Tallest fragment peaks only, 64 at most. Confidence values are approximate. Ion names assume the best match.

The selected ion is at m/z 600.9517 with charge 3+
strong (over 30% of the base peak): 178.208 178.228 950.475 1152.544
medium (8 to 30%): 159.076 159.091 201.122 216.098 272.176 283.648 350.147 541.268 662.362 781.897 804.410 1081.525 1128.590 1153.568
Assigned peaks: y4 (662.362); y7 +NSS (950.475); y8 +M (1081.525); y8^2 (541.268); y9 +A (1152.544); a2 (159.076); immonium W (159.091)
Suggested sequence: DAYWIAMNSSLK(+114.04)C(+57.02)K
Match probability: 75%
Alternative assignments: DAYWIAMNSSLKC(+57.02)K(+114.04) (15%)
The fragments leave the site open.
Protein match: Translation initiation factor eIF2 assembly protein (CDC123, O75794); Residues: 112-125; Species: Homo sapiens

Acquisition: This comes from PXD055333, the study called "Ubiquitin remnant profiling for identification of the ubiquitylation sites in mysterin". Origin (species): Homo sapiens. The sample: strain: HEK293T; material: cells; genotype: mysterin wild type overexpression; extract: K-ε-GG ubiquitin remnant peptide enrichment. Digestion of the proteins employed trypsin. Fragmentation: HCD; instrument: Orbitrap Fusion Lumos.